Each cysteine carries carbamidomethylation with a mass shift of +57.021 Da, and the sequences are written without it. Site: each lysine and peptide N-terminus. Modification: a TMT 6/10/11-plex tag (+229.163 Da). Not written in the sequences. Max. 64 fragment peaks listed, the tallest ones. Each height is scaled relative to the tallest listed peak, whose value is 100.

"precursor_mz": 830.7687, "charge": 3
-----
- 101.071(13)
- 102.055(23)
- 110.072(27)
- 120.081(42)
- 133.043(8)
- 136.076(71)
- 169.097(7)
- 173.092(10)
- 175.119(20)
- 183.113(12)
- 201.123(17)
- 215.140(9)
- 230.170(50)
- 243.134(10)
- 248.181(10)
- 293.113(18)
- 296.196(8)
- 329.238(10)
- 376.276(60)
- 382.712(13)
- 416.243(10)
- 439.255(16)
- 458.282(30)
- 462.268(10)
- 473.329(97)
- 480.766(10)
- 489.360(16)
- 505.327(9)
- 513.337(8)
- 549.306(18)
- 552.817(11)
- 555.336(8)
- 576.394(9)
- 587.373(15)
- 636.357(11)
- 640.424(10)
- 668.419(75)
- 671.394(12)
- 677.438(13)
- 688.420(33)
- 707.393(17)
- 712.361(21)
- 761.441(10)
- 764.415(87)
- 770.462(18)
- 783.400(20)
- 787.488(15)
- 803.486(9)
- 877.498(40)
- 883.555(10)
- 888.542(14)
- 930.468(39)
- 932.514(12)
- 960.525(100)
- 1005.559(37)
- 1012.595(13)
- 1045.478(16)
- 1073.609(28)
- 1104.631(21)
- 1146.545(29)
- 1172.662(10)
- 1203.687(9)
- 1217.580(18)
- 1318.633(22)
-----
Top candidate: VEPLYELVTATDFAYSSTVR
Chance of being right: 99%
Modified residues: only the fixed ones | Backbone bonds with an ion: 14 of 19 | Protein match: Complement component C8 beta chain (C8B, P07358) | Stretches of unproven order: Y5-E6, T11-D12, Y15-S16, S17-V19
Ion assignments: 960.525 = b6, 668.419 = b4, 136.076 = imm. Y, 230.170 = intact tag, 120.081 = imm. F, 930.468 = y8, 458.282 = b2, 1146.545 = y10, 1073.609 = b7, 102.055 = imm. E, 1318.633 = y12, 712.361 = y6, 175.119 = y1, 783.400 = y7, 1217.580 = y11, 640.424 = a4, 329.238 = b1, 462.268 = y4, 555.336 = b3

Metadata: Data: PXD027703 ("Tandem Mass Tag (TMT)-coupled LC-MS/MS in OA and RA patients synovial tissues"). The sample was sourced from Homo sapiens. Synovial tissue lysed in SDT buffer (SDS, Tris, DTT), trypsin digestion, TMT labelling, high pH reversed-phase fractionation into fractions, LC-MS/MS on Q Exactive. The sample: run type: fraction series; material: synovial tissue; mixed groups: rheumatoid arthritis pools and osteoarthritis pools; extract: high pH reversed-phase peptide fraction. Enzyme used for proteolysis: trypsin. Acquisition details: instrument Q Exactive, fragmentation HCD.